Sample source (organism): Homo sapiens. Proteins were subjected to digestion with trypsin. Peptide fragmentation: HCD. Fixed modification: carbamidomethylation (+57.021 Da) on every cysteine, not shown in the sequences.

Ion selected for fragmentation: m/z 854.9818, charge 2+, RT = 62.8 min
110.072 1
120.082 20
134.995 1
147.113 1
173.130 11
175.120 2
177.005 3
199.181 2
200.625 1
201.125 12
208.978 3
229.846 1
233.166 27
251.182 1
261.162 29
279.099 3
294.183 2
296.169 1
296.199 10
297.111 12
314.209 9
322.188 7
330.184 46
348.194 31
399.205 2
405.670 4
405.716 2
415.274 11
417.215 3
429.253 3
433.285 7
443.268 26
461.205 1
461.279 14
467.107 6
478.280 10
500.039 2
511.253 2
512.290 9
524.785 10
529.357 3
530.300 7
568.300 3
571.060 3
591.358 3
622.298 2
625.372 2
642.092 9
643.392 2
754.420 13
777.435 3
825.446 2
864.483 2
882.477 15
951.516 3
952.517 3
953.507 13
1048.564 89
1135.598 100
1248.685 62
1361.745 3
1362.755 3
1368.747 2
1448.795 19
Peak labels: y1 +R 175.120, y2 +F 322.188, y4 +GV 478.280, y5 +I 591.358, y6 +W 777.435, y7 +S 864.483, y8 +S 951.516, y9 +P 1048.564, y9^2 524.785, y10 +S 1135.598, y10^2 568.300, y11 +I 1248.685, y13 +SI 1448.795, b2 +FL 261.162, b3 +S 348.194, b4 +I 461.279, b3-H2O 330.184, b4-H2O 443.268, b6-H2O 643.392, a2 233.166, a4 433.285, internal-LS-CO 173.130, internal-LS 201.125, internal-LSI-H2O 296.199, internal-LSI 314.209, imm. F 120.082, y8 M+1 952.517
Candidate: FLSIISPSSWIGVFR, confident
Mods: none
Monoisotopic mass: 1707.9348 Da
Intensity explained: 78%
Cleavages seen: 12 of 14
Species: Homo sapiens
Observed mass: 1707.949 Da
Order taken from the database: F1-L2, G12-V13